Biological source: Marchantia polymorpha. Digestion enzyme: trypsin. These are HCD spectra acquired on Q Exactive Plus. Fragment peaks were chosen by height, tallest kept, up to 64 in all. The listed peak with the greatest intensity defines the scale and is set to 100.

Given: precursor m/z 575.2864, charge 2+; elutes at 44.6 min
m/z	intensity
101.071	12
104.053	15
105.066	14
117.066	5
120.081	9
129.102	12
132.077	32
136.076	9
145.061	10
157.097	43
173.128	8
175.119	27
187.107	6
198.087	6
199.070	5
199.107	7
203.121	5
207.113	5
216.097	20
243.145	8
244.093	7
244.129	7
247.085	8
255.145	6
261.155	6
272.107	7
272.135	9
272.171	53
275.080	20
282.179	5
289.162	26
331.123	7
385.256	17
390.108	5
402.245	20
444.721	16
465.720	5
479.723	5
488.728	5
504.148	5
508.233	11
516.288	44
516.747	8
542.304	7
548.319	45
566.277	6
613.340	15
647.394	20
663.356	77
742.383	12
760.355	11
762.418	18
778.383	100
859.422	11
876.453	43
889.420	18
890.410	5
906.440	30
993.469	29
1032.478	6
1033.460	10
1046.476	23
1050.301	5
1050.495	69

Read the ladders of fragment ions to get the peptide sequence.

The uncharged mass of the precursor at m/z 575.2864 (2+) is 1148.558 Da.

From the C-terminus, the y series, with water plus one proton (19.018) as its origin:
y1 175.119: +156.101 = R
y2 289.162: +114.043 = N
y3 402.245: +113.083 = L/I
y4 516.288: +114.043 = N
y5 663.356: +147.068 = F
y6 778.383: +115.027 = D
y7 906.440: +128.057 = Q
y8 993.469: +87.029 = S
y9 1050.495: +57.026 = G
The gap from the last y ion to the whole peptide (MH+) is 99.07, which corresponds to V

b ladder (N-terminus first), start = proton (1.007):
b(n) 157.097: +156.090 = possibly R, or G + V
b(n) 244.129: +87.032 = S

With a calculated mass of 1148.557 Da, VGSQDFNINR is the matched peptide. The masses do not tell L from I, so that choice is not read from the ladders.

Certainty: firm
Explained peaks: 101.07 -> imm Q; 117.07 -> int(GS-CO); 120.08 -> imm F; 129.10 -> a_2+; 145.06 -> int(GS); 157.10 -> b_2+; 175.12 -> y_1+; 198.09 -> int(SQ-H2O); 216.10 -> int(SQ); 244.09 -> int(QD); 244.13 -> b_3+; 272.14 -> y_2-NH3+; 289.16 -> y_2+; 331.12 -> int(SQD); 402.25 -> y_3+; 444.72 -> y_7-H2O++; 488.73 -> y_8-NH3++; 516.29 -> y_4+; 516.75 -> y_9-H2O++; 566.28 -> prec-H2O++; 663.36 -> y_5+; 778.38 -> y_6+; 889.42 -> y_7-NH3+; 906.44 -> y_7+; 993.47 -> y_8+; 1032.48 -> y_9-H2O+; 1033.46 -> y_9-NH3+; 1050.50 -> y_9+
Probably co-isolated: NC(cam)NDVYIPR, 2+, precursor 575.77. Ions: 272.17 -> y_2+; 275.08 -> b_2+; 385.26 -> y_3+; 504.15 -> b_4+; 548.32 -> y_4+; 762.42 -> y_6+; 876.45 -> y_7+